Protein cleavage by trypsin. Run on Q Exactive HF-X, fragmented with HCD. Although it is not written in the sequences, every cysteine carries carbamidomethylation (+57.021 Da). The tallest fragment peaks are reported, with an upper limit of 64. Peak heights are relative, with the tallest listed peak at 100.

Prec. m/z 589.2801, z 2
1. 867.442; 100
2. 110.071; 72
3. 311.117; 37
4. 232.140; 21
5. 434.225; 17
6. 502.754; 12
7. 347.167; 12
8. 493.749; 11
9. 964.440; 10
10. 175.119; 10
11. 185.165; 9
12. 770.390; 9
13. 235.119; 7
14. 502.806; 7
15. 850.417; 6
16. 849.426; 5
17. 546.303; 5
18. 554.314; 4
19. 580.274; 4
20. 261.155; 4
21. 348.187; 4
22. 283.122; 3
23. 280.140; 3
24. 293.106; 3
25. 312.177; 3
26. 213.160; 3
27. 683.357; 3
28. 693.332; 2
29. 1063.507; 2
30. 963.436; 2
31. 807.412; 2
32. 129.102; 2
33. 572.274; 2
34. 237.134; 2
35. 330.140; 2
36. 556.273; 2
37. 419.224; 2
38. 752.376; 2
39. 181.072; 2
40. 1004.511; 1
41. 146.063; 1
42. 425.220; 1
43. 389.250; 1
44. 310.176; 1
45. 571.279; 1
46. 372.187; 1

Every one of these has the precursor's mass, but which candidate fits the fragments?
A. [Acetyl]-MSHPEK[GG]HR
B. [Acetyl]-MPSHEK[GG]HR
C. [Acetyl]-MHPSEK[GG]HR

[Acetyl]-MHPSEK[GG]HR, candidate C.

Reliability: 99%
Fragment annotation:
ion	m/z
y6	867.442
imm. H	110.071
b2	311.117
y6^2	434.225
y7^2	502.754
y7-18^2	493.749
y1	175.119
y5	770.390
internal HP	235.119
y6-17	850.417
y6-18	849.426
y3	554.314
p-18^2	580.274
a2	283.122
b2-18	293.106
y2	312.177
y4	683.357
internal PSEK[GG]H	693.332
internal PSEK[GG]	556.273
y5-18	752.376
a1	146.063
y6-18^2	425.220
internal EK[GG]	372.187